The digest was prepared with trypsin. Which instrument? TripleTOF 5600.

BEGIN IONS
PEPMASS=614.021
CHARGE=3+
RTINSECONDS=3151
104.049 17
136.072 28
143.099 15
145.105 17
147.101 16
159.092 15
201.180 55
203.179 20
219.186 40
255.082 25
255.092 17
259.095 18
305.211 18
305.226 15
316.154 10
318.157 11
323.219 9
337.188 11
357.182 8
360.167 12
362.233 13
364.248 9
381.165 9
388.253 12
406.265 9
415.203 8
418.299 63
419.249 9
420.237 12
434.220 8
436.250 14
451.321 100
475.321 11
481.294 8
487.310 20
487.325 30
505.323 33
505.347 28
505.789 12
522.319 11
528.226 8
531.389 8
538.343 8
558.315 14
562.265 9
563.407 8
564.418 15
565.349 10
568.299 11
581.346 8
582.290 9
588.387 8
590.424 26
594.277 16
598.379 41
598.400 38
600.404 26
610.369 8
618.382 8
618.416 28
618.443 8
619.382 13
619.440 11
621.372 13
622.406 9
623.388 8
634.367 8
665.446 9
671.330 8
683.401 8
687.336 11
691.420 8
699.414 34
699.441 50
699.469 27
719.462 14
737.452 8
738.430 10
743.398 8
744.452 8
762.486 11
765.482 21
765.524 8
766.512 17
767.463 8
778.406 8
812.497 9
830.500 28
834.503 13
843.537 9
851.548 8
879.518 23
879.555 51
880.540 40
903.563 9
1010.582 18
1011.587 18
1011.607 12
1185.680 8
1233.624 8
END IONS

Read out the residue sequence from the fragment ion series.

Precursor record: m/z 614.021 | charge 3+ | neutral mass 1839.041 Da.

Take water plus a proton (19.018) as the start and read the y series from the C-terminus:
y1 451.321: +432.303 = K(+304.21)
y2 598.379: +147.058 = F
y3 699.441: +101.062 = T
Last y ion to MH+: 1140.61 = residues left unassigned

b ions in order from the N-terminus, measured from a proton (1.007):
b1 418.299: +417.292 = L/I with the terminal +304.21
b2 505.323: +87.024 = S
b3 618.416: +113.093 = L/I
b4 765.482: +147.066 = F
b5 879.518: +114.036 = N

b 879.518 plus y 699.441 differs from the neutral mass plus two protons by 262.10 = maybe D + F, or M + M; order not shown

Result: (+304.21)-LSLFN[gap 262.10]TFK(+304.21), incomplete where a mass is shown. Each L may be isoleucine.

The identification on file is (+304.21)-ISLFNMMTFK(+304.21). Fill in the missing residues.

Gap 262.10 -> MM (262.081)
Its calculated mass is 1839.025 Da, and the precursor gives 1839.041.

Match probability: 0.99
Annotated peaks: 418.299 -> b1, 451.321 -> y1, 487.325 -> b2-H2O, 505.323 -> b2, 590.424 -> a3, 598.379 -> y2, 600.404 -> b3-H2O, 618.416 -> b3, 699.441 -> y3, 765.482 -> b4, 879.518 -> b5, 1010.582 -> b6, 1011.587 -> b6 M+1